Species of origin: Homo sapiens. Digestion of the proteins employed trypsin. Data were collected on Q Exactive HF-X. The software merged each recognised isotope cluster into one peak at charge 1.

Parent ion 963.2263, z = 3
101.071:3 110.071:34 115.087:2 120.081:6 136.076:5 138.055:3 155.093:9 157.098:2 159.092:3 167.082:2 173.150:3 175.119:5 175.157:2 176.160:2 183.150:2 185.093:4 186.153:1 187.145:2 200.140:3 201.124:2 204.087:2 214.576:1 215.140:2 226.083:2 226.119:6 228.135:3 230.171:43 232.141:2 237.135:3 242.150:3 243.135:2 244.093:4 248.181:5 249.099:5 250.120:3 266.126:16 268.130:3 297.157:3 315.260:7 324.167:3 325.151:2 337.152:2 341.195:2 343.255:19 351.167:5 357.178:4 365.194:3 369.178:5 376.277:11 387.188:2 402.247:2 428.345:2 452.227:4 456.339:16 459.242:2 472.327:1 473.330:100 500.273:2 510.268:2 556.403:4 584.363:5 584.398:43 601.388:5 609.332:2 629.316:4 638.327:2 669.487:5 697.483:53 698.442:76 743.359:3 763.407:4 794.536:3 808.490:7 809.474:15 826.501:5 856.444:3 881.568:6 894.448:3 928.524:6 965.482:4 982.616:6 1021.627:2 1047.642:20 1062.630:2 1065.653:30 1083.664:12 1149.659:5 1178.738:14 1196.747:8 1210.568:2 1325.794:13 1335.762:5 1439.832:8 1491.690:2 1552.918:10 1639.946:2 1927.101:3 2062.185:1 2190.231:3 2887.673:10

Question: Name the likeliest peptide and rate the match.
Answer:
#1 [TMT6plex]-LLQLPSTTIENISVSVHQPQPK[TMT6plex] 99%

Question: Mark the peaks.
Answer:
| m/z | ion |
|---|---|
| 473.330 | y2 |
| 698.442 | y4 |
| 697.483 | b4 |
| 230.171 | whole tag |
| 584.398 | b3 |
| 110.071 | imm(H) |
| 1065.653 | b8-H2O |
| 343.255 | b1 |
| 456.339 | b2 |
| 266.126 | int(HQ) |
| 809.474 | y5-NH3 |
| 1178.738 | b9-H2O |
| 1325.794 | b10 |
| 1083.664 | b8 |
| 376.277 | y1 |
| 1552.918 | b12 |
| 2887.673 | p |
| 1439.832 | b11 |
| 1196.747 | b9 |
| 315.260 | a1 |
| 226.119 | int(QP) |
| 982.616 | b7 |
| 881.568 | b6 |
| 669.487 | a4 |
| 584.363 | y3-NH3 |
| 1149.659 | y8 |
| 826.501 | y5 |
| 601.388 | y3 |
| 1335.762 | y10 |
| 556.403 | a3 |
| 185.093 | int(PS) |
| 452.227 | int(SVHQ) |
| 244.093 | int(EN) |
| 629.316 | int(PSTTIE) |
| 357.178 | int(IEN) |
| 324.167 | int(SVH) |
| 237.135 | int(VH) |
| 200.140 | int(NI-CO) |
| 794.536 | b5 |
| 242.150 | int(LQ) |
| 228.135 | int(NI) |
| 365.194 | int(VHQ) |
| 2190.231 | b18 |
| 101.071 | imm(Q) |
| 428.345 | a2 |
| 243.135 | int(IE) |
| 215.140 | int(TI) |
| 387.188 | int(PSTT) |
| 187.145 | int(TI-CO) |
| 201.124 | int(IS) |
| 1062.630 | y7 |
| 167.082 | int(PS-H2O) |
| 157.098 | int(PS-CO) |
| 1639.946 | b13 |
| 500.273 | int(PSTTI) |
| 226.083 | int(EN-H2O) |
| 2062.185 | b17 |